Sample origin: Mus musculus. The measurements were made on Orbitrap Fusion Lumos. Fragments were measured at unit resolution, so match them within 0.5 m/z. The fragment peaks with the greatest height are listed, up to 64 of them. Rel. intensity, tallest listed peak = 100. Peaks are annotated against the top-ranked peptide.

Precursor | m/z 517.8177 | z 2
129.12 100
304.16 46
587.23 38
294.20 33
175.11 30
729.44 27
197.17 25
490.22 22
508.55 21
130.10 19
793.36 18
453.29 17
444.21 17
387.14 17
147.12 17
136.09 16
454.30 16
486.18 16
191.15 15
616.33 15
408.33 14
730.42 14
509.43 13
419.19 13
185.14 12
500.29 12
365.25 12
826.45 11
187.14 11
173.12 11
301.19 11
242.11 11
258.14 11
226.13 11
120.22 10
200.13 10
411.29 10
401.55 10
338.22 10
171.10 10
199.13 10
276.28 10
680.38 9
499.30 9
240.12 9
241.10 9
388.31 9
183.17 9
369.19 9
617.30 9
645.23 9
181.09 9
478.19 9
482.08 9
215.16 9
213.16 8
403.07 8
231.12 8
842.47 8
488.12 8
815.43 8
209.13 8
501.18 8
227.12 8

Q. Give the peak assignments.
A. y(1)-H2O 129.12 | y(1) 147.12 | b(2) 242.11 | y(2) 294.20 | b(3)-NH3 338.22 | y(3) 365.25 | y(4) 478.19 | y(6) 680.38 | y(7) 793.36

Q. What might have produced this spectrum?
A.
1) KIITTLAM[Oxidation]K (prob. 99%)

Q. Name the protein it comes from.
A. Fibronectin type III and SPRY domain-containing protein 1 (Fsd1, Q7TPM6), residues 10 to 18.